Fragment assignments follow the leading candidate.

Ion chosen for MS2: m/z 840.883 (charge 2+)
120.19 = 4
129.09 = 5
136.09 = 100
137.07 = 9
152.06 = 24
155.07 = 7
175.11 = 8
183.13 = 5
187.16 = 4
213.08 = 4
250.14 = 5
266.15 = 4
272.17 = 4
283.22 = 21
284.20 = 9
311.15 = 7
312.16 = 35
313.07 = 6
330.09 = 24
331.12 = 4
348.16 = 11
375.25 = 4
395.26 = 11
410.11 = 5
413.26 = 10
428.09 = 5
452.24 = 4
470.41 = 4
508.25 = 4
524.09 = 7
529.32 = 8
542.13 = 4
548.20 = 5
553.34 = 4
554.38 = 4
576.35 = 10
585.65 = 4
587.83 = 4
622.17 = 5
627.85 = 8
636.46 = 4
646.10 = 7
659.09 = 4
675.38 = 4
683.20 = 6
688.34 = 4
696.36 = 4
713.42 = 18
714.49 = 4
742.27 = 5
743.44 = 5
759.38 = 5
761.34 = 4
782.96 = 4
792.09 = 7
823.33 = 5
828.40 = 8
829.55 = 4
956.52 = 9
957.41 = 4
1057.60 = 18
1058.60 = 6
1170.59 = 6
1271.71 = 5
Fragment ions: 175.11 [y1], 375.25 [y3], 576.35 [y5], 713.42 [y6], 828.40 [y7], 956.52 [y8], 1057.60 [y9], 529.32 [y9²⁺], 1170.59 [y10], 1271.71 [y11], 636.46 [y11²⁺], 410.11 [b3], 696.36 [y6-NH3], 183.13 [b2-H3PO4], 312.16 [b3-H3PO4], 413.26 [b4-H3PO4], 714.49 [y6 isotope], 829.55 [y7 isotope], 957.41 [y8 isotope], 1058.60 [y9 isotope]
Plausible peptides:
  S[Phospho]LETLTQDHSNTVR | high, 99%
Chemical formula: C65H110N21O29P
Theoretical neutral mass: 1679.7516 Da
Protein: Sodium leak channel NALCN (Nalcn, Q8BXR5)
Neutral mass: 1679.751 Da

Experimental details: The sample was obtained from Mus musculus. Spectra were acquired on Orbitrap Fusion Lumos. The fragment scans are low resolution (about ±0.5 m/z).